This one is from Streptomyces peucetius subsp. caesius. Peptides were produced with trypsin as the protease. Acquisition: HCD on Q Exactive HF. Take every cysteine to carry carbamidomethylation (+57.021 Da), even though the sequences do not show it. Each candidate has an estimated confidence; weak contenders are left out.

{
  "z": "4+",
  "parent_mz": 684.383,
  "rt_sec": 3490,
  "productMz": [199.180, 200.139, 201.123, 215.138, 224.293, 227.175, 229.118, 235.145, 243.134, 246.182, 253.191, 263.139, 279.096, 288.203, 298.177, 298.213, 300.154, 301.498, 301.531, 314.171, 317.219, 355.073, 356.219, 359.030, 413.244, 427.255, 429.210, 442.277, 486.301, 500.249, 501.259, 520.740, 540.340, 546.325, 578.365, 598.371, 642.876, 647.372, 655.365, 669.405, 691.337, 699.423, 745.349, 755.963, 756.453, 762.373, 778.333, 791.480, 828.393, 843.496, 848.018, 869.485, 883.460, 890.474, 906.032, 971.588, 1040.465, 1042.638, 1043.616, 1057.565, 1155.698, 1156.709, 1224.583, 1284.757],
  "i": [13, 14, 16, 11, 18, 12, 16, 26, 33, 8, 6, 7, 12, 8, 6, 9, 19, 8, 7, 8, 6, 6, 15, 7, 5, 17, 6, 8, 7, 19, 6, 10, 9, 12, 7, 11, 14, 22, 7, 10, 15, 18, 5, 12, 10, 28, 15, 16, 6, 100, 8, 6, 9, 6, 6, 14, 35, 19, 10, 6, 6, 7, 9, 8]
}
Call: YVKGNEAYDLALLELAKPVTGTAAVK
ID confidence: 0.99
Runners-up: none found
Modifications: none; Chemical formula: C125H204N30O38; Share of listed intensity explained: 76%; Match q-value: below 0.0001; Stretches of unproven order: Y1-V2, K3-E6, Y8-D9, P18-V19, G21-A23, V25-K26
Fragment assignments: 199.180 = LL-CO internal; 200.139 = AK internal; 201.123 = VT internal; 215.138 = LE-CO internal; 227.175 = LL internal; 229.118 = DL internal; 235.145 = a2; 243.134 = LE internal; 246.182 = y2; 263.139 = b2; 279.096 = YD internal; 298.177 = PVT internal; 298.213 = LAL internal; 300.154 = DLA internal; 314.171 = ELA internal; 317.219 = y3; 356.219 = LLE internal; 413.244 = y9-H2O²⁺; 427.255 = ALLE internal; 429.210 = KGNE internal; 486.301 = y10²⁺; 520.740 = b9²⁺; 546.325 = y6; 578.365 = y12²⁺; 642.876 = y13²⁺; 647.372 = y7; 691.337 = b6; 699.423 = y14²⁺; 745.349 = b7-NH3; 755.963 = y15²⁺; 762.373 = b7; 791.480 = y16²⁺; 843.496 = y9; 848.018 = y17²⁺; 971.588 = y10; 1040.465 = b9; 1042.638 = y11; 1155.698 = y12; 1156.709 = y12 isotope; 1224.583 = b11; 1284.757 = y13